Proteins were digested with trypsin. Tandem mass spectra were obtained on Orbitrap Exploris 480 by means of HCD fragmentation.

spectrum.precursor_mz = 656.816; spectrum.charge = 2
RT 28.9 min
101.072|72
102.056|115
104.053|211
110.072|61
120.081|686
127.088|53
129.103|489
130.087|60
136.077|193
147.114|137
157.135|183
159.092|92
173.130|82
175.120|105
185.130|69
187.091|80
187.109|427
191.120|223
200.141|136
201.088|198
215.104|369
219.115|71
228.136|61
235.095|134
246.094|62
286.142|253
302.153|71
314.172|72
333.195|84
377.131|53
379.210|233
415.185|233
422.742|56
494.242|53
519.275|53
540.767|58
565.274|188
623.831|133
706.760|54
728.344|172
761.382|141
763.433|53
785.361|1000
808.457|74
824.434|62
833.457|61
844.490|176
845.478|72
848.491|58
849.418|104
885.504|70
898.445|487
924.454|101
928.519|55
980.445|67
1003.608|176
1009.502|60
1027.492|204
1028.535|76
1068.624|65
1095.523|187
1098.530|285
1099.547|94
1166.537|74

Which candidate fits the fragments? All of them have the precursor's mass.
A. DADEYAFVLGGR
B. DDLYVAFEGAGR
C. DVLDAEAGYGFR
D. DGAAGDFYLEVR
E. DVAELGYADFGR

DVAELGYADFGR, listed as E. Matches among the b and y ions: 1 for A, 1 for B, 4 for C, 1 for D and 12 for E.

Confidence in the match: very high
What each peak is:
m/z 785.361: y7
m/z 120.081: imm. F
m/z 898.445: y8
m/z 187.109: a2
m/z 215.104: b2
m/z 1098.530: y10
m/z 286.142: b3
m/z 415.185: b4
m/z 379.210: y3
m/z 1027.492: y9
m/z 201.088: int(AE)
m/z 136.077: imm. Y
m/z 565.274: y5
m/z 728.344: y6
m/z 102.056: imm. E
m/z 175.120: y1
m/z 314.172: int(AEL)
m/z 540.767: y10-H2O^2
m/z 494.242: y4